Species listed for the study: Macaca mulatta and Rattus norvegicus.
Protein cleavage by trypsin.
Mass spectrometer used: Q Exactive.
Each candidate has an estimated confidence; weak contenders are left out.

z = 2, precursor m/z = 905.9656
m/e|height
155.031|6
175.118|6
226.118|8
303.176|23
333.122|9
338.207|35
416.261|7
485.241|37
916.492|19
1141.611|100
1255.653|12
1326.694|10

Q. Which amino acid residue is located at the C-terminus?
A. Arginine, symbol R.

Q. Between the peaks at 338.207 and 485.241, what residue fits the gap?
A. Measured gap 147.034 versus residue mass 147.035: a match to methionine (M) with oxidation.

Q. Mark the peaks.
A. 175.12 [y1]; 226.12 [int. PQ]; 303.18 [y2]; 333.12 [int. M(+15.99)AN]; 338.21 [b3]; 416.26 [y3]; 485.24 [b4]; 916.49 [y7]; 1141.61 [y9]; 1255.65 [y10]; 1326.69 [y11]

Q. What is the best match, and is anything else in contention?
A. (-17.03)-QLIM(+15.99)ANPQMQQLIQR
Assignment confidence: 99%